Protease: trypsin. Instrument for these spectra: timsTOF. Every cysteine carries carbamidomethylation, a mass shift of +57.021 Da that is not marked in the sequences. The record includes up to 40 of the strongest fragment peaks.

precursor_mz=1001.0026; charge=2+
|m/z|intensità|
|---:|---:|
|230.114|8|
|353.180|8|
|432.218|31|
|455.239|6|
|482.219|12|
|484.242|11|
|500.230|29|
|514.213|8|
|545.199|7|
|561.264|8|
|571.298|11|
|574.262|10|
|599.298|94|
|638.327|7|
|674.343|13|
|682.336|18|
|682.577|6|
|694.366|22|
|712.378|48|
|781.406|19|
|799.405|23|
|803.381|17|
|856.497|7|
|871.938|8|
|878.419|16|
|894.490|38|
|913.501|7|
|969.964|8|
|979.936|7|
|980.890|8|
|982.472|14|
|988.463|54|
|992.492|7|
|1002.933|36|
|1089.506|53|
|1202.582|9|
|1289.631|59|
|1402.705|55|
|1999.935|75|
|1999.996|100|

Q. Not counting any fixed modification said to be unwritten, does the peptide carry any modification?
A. No reportable modification.

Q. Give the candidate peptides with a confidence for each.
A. ELQEVISLTGQELEEQR
Confidence in the match: near certain

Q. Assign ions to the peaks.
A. 599.298 b5; 1289.631 y11; 1402.705 y12; 988.463 y8; 1089.506 y9; 712.378 b6; 894.490 b8-H2O; 432.218 y3; 500.230 b4; 799.405 b7; 694.366 b6-H2O; 781.406 b7-H2O; 803.381 y6; 674.343 y5; 482.219 b4-H2O; 1202.582 y10; 353.180 b3-H2O; 561.264 y4; 992.492 precursor-NH3++

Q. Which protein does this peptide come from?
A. Golgin A3 (GOLGA3, A0AAA9SFD3), residues 1053 to 1069.

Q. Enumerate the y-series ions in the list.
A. y3, y4, y5, y6, y8, y9, y10, y11 and y12.

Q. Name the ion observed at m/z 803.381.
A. The peak at m/z 803.381 is assigned to y6, which represents the last 6 residues (ELEEQR), charge 1+.

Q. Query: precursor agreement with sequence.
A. The calculated value is m/z 1001.0104, and the resulting error is -7.8 ppm.